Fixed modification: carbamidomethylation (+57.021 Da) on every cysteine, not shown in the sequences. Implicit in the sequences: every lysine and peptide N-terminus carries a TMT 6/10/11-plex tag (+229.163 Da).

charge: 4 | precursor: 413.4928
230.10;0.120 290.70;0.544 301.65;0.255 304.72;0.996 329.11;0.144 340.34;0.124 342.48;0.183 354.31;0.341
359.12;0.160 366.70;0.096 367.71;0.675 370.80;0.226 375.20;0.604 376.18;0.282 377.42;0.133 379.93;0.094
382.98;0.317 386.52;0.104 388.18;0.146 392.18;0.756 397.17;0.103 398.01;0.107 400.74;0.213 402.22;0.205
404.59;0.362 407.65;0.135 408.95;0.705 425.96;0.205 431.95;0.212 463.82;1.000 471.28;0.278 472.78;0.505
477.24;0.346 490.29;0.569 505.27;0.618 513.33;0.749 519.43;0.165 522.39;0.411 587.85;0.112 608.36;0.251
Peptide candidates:
#1 QIHVWSGHTK	99%
Elemental formula: C70[13C]8H121N19[15N]2O18
Calculated monoisotopic mass: 1649.9408 Da
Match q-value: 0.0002
Protein match: Pre-mRNA-processing factor 17 (CDC40, O60508)
Position in protein: 280-289
Organism: Homo sapiens
Residues whose order the peaks leave open: Q1-I2, S6-G7, T9-K10
Annotation: b3++ (304.72), prec-H2O++++ (408.95), y6++ (472.78), y7++ (522.39), y2 (477.24), b4++ (354.31), b2 (471.28), b3 (608.36), b7++ (519.43), b8++ (587.85), y5++ (379.93)

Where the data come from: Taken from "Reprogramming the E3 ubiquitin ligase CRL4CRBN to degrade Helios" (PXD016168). Sampled organism(s): Homo sapiens. Conditions of this sample: run type: fraction series; strain: Jurkat; material: cells; health: T-cell acute lymphoblastic leukemia cell line; time: 4 hours; tmt channels: vehicle (DMSO) x3, ALV1 1 µM, ALV2 1 µM; fraction: 1. Protease used: trypsin. Instrument: Orbitrap Fusion Lumos; fragmentation: CID. Low-resolution MS/MS; allow 0.5 m/z on fragment masses.